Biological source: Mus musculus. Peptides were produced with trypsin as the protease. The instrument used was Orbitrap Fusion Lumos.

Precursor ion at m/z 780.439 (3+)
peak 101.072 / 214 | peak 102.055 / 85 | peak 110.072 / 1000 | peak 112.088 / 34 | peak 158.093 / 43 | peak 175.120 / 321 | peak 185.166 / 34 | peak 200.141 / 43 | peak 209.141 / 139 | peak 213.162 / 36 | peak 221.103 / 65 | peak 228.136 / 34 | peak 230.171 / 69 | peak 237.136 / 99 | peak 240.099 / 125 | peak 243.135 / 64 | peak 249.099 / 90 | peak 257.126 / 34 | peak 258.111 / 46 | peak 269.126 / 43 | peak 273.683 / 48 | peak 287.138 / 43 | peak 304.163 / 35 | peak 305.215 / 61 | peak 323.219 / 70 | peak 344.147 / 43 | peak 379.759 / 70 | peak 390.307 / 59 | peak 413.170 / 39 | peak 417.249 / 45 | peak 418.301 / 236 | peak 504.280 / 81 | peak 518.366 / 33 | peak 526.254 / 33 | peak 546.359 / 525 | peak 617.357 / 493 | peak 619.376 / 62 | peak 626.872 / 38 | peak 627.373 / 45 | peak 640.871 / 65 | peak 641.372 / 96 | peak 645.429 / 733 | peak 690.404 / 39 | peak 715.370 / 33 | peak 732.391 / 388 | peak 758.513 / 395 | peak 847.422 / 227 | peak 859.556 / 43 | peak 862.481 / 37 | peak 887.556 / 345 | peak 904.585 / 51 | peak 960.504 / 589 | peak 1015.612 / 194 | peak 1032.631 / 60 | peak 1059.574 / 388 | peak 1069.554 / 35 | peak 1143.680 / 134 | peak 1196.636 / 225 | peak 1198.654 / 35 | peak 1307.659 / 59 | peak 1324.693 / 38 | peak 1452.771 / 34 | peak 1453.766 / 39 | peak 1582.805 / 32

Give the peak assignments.
175.120 [y1]; 304.163 [y2]; 417.249 [y3]; 504.280 [y4]; 732.391 [y6]; 847.422 [y7]; 960.504 [y8]; 1059.574 [y9]; 1196.636 [y10]; 1324.693 [y11]; 418.301 [b1]; 546.359 [b2]; 645.429 [b3]; 758.513 [b4]; 887.556 [b5]; 1015.612 [b6]; 1143.680 [b7]; 640.871 [b8++]; 690.404 [b9++]; 158.093 [y1-NH3]; 287.138 [y2-NH3]; 715.370 [y6-NH3]; 1307.659 [y11-NH3]; 390.307 [a1]; 518.366 [a2]; 859.556 [a5]; 185.166 [internal VL-CO]; 200.141 [internal QV-CO]; 209.141 [internal HV-CO]; 213.162 [internal VL]; 228.136 [internal QV]; 237.136 [internal HV]; 240.099 [internal EQ-H2O]; 243.135 [internal LE]; 257.126 [internal QQ]; 258.111 [internal EQ]; 344.147 [internal IDD]; 101.072 [Q immonium]; 102.055 [E immonium]; 110.072 [H immonium]; 112.088 [R-NH3 immonium]; 305.215 [intact tag]; 641.372 [b8++ 13C]

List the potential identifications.
[+304.2071]-LQVLEQQHVIDDLSLER, probability 99%

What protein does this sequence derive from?
Janus kinase and microtubule-interacting protein 1 (Jakmip1, Q8BVL9), residues 400 to 416.

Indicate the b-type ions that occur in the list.
b1, b2, b3, b4, b5, b6, b7, b8 and b9.